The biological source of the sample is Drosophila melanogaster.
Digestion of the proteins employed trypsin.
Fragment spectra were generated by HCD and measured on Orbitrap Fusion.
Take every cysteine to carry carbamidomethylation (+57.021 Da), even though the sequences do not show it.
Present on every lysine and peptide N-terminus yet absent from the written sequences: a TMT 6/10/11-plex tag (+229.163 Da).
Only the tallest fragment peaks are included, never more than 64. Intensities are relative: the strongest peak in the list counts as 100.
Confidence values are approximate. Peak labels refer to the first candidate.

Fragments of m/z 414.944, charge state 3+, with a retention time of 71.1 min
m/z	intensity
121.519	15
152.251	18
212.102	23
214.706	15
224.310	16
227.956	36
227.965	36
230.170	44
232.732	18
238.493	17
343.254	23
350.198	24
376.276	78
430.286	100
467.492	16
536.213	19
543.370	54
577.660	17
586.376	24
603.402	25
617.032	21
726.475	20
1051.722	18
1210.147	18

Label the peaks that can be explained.
376.28 (y1 +K); 603.40 (y3 +NI); 343.25 (b1 +L); 430.29 (b2 +S); 543.37 (b3 +L); 586.38 (y3-NH3); 212.10 (int PN); 230.17 (tag ion)

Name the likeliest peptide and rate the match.
1) LSLPNIK	0.95

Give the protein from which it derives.
Eukaryotic translation initiation factor 3 subunit D-1 (eIF3d1, Q9VCK0), residues 188 to 194.